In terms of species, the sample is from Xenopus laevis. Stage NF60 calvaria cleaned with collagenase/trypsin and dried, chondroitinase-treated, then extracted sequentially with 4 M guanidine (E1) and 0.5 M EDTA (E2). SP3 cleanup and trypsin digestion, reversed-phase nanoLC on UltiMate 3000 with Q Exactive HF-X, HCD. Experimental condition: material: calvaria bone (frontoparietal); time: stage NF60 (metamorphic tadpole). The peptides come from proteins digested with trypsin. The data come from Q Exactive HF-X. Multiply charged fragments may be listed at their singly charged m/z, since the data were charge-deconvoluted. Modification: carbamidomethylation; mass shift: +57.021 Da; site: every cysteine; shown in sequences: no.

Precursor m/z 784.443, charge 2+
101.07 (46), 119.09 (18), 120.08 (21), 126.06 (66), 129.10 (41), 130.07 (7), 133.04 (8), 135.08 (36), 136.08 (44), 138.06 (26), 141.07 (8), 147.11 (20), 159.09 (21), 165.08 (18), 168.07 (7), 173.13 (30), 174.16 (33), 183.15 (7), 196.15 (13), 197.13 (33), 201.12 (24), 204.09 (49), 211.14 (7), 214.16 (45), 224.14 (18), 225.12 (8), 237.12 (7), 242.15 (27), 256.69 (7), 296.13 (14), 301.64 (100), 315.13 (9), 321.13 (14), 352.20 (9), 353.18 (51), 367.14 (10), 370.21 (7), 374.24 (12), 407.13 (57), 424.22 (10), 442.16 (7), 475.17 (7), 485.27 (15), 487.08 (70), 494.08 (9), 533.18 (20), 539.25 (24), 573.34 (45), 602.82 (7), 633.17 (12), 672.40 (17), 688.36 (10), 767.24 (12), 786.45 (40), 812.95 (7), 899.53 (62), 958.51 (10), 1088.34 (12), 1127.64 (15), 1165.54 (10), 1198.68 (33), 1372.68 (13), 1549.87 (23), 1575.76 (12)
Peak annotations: {"y1 +K": 147.11, "y3 +NL": 374.24, "y5 +AQ": 573.34, "y6 +V": 672.40, "y7 +N": 786.45, "y8 +L": 899.53, "y10 +DI": 1127.64, "y11 +A": 1198.68, "b2 +QL": 242.15, "b3 +Q": 370.21, "y1-18": 129.10, "y4-17": 485.27, "b2-18": 224.14, "b2-17": 225.12, "b3-18": 352.20, "b3-17": 353.18, "b4-17": 424.22, "b5-17": 539.25, "a1": 101.07, "a2": 214.16, "int. QAD": 315.13}
Peptide: QLQADILNVAQNLK 99%
PTMs: none; Matched intensity: 38%